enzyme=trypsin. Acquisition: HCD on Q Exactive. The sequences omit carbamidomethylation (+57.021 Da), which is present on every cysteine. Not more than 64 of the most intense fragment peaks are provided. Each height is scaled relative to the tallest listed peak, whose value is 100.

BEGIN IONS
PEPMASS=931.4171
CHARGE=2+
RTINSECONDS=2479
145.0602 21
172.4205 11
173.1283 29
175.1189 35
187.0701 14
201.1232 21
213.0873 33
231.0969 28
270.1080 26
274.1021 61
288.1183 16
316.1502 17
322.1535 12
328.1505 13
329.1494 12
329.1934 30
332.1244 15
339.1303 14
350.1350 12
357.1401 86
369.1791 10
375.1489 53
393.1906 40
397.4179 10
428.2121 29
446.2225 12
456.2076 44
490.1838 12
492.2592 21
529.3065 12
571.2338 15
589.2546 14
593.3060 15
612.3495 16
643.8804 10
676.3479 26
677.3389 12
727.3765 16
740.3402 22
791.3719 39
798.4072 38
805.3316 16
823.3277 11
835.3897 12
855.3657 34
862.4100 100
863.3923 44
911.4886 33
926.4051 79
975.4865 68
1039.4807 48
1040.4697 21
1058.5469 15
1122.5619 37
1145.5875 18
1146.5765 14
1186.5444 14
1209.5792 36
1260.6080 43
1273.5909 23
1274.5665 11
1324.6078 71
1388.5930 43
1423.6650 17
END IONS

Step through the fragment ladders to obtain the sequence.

With a charge of 2+, the precursor at m/z 931.4171 amounts to 1860.820 Da as a neutral molecule.

y ions in order from the C-terminus, measured from water plus a proton (19.018):
y1 175.1189: +156.1011 = R
y2 322.1535: +147.0346 = M(+15.99)
y3 393.1906: +71.0371 = A
y4 492.2592: +99.0686 = V
y5 593.3060: +101.0468 = T
y6 740.3402: +147.0342 = M(+15.99)
y7 855.3657: +115.0255 = D
y8 926.4051: +71.0394 = A
y9 1039.4807: +113.0756 = L/I
y10 1186.5444: +147.0637 = F
y11 1273.5909: +87.0465 = S
Last y ion to MH+: 588.24 = an unresolved gap

From the N-terminus, the b series, with one proton (1.007) as its origin:
b2 145.0602: +144.0529 = a gap that could be G + S
b3 274.1021: +129.0419 = E
b4 375.1489: +101.0468 = T

Across the two ladders, b 375.1489 to the complement of y 1273.5909: 214.09 = a gap that could be D + V

Partial sequence: (144.0529 Da)ET(214.09 Da)SFLADM[Oxidation]TVAM[Oxidation]R. L stands for leucine or isoleucine, which have the same mass.

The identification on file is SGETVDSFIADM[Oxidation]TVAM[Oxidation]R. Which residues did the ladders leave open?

144.0529 = SG (calculated 144.053)
214.09 = VD (calculated 214.095)
The peptide's calculated mass is 1860.823 Da.

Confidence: high
Fragment annotation:
145.0602: b2
175.1189: y1
270.1080: internal-GET-18
274.1021: b3
288.1183: internal-GET
316.1502: internal-TVD
322.1535: y2
329.1934: y3-64
332.1244: internal-DSF-18
350.1350: internal-DSF
357.1401: b4-18
375.1489: b4
393.1906: y3
456.2076: b5-18
492.2592: y4
529.3065: y5-64
571.2338: b6-18
593.3060: y5
740.3402: y6
791.3719: y7-64
805.3316: b8-18
855.3657: y7
862.4100: y8-64
926.4051: y8
975.4865: y9-64
1039.4807: y9
1122.5619: y10-64
1186.5444: y10
1273.5909: y11
1324.6078: y12-64